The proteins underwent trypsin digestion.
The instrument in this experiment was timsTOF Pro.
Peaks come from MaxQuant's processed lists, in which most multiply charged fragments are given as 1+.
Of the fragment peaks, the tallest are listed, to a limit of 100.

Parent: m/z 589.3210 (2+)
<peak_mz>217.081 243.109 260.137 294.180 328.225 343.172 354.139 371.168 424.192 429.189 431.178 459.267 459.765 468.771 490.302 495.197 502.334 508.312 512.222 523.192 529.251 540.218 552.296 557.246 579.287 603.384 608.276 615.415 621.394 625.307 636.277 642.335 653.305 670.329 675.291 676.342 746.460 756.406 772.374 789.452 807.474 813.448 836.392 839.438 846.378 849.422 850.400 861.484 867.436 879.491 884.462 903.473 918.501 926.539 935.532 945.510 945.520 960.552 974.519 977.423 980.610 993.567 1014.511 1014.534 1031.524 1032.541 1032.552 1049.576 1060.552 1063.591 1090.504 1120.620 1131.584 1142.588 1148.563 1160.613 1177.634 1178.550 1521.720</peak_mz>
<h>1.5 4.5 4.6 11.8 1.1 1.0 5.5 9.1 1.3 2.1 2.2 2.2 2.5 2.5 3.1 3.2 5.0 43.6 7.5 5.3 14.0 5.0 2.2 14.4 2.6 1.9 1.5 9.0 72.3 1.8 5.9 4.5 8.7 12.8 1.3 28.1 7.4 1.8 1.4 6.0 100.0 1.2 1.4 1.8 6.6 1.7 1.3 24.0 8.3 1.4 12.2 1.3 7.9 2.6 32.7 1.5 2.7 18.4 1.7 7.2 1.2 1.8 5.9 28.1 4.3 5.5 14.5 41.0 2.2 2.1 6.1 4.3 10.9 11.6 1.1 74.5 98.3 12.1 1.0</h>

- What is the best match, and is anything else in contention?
  GANQWIK[hydroxyisobutyryl]FK
Certainty: 0.90

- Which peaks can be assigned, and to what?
  294.180 [y2] | 508.312 [y3] | 621.394 [y4] | 807.474 [y5] | 935.532 [y6] | 1049.576 [y7] | 1120.620 [y8] | 243.109 [b3] | 371.168 [b4] | 557.246 [b5] | 670.329 [b6] | 884.462 [b7] | 1031.524 [b8] | 490.302 [y3-H2O] | 603.384 [y4-H2O] | 918.501 [y6-NH3] | 1032.552 [y7-NH3] | 552.296 [y8-NH3 2+] | 354.139 [b4-NH3] | 540.218 [b5-NH3] | 653.305 [b6-NH3] | 867.436 [b7-NH3] | 1014.511 [b8-NH3] | 343.172 [a4] | 529.251 [a5] | 642.335 [a6] | 1177.634 [parent] | 328.225 [int(IK[hydroxyisobutyryl])] | 429.189 [int(NQW)]

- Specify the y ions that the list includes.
  y2, y3, y4, y5, y6, y7 and y8.

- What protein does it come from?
  Pyruvate dehydrogenase E1 component subunit alpha, somatic form, mitochondrial (Pdha1, P35486), residues 379 to 387.

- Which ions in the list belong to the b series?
  b3, b4, b5, b6, b7 and b8.

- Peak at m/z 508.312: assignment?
  The ion observed at m/z 508.312 is y3. It represents the last 3 residues (KFK), charge 1+.